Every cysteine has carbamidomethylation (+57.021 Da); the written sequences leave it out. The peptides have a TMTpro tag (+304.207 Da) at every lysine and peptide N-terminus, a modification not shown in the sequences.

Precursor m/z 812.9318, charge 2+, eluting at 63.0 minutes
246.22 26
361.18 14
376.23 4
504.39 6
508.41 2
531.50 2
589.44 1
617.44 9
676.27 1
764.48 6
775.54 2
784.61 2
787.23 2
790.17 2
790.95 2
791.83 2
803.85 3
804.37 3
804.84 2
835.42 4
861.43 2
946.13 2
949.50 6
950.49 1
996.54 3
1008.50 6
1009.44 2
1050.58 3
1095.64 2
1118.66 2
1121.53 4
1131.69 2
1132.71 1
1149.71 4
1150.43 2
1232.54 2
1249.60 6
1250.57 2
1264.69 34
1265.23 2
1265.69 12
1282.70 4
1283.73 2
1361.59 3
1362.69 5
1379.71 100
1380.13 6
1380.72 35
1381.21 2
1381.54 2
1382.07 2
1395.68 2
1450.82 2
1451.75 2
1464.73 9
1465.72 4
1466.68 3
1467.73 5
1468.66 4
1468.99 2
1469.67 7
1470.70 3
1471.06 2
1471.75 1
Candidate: AQIFANTVDN(+0.98)AR
Certainty: very strong, 99%
Runners-up: none in contention
Error: -3.1 ppm
Cleavages seen: 11 of 11
Organism: Homo sapiens
Marked peaks: {"y2": 246.22, "y3": 361.18, "b1": 376.23, "b2": 504.39, "a3": 589.44, "b3": 617.44, "b4": 764.48, "prec-H2O^2": 803.85, "b5": 835.42, "b6": 949.50, "b6 isotope": 950.49, "y9": 1008.50, "y9 isotope": 1009.44, "b7": 1050.58, "y10": 1121.53, "b8-H2O": 1131.69, "b8": 1149.71, "y11": 1249.60, "y11 isotope": 1250.57, "b9": 1264.69, "b10-NH3": 1362.69, "b10": 1379.71, "b11": 1450.82, "b11 isotope": 1451.75}

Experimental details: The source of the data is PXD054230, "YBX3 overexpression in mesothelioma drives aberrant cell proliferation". The sample was taken from Homo sapiens. Conditions of this sample: material: cultured cells; mixed conditions: mesothelioma patient-derived cell lines 7T, 8T, 13T and healthy primary control cells. Proteins were proteolysed with trypsin. Mass spectrometer: Orbitrap Fusion Lumos. Fragmentation method: CID. Fragment m/z values are accurate only to about 0.5.